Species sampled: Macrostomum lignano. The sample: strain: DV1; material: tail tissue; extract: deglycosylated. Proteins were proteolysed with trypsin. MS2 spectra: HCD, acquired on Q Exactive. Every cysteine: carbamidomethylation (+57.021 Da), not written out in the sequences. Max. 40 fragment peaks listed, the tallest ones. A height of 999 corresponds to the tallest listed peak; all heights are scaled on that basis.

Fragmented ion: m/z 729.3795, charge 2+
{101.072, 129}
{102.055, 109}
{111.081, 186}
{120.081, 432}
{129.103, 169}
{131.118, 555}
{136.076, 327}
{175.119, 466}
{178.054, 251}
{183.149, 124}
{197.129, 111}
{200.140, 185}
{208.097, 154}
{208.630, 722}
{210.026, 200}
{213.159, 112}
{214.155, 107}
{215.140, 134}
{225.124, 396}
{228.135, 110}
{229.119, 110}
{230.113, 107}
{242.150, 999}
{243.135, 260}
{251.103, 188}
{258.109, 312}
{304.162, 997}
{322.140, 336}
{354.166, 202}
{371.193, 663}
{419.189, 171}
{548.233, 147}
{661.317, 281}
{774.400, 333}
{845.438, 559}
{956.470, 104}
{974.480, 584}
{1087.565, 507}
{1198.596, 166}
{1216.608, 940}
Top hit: IQELEALLEDER, confident, 99%
Formula: C62H104N16O24
Calculated monoisotopic mass: 1456.7409 Da
Intensity explained: 67%
Cleavages seen: 10 of 11
Measured neutral mass: 1456.744 Da
Assigned peaks: 175.12 = y1 +R; 304.16 = y2 +E; 419.19 = y3 +D; 548.23 = y4 +E; 661.32 = y5 +L; 774.40 = y6 +L; 845.44 = y7 +A; 974.48 = y8 +E; 1087.57 = y9 +L; 1216.61 = y10 +E; 242.15 = b2 +IQ; 371.19 = b3 +E; 956.47 = y8-H2O; 1198.60 = y10-H2O; 225.12 = b2-NH3; 354.17 = b3-NH3; 214.16 = a2; 215.14 = internal-EL-CO; 230.11 = internal-QE-CO; 243.14 = internal-EL; 258.11 = internal-QE; 101.07 = imm Q; 102.06 = imm E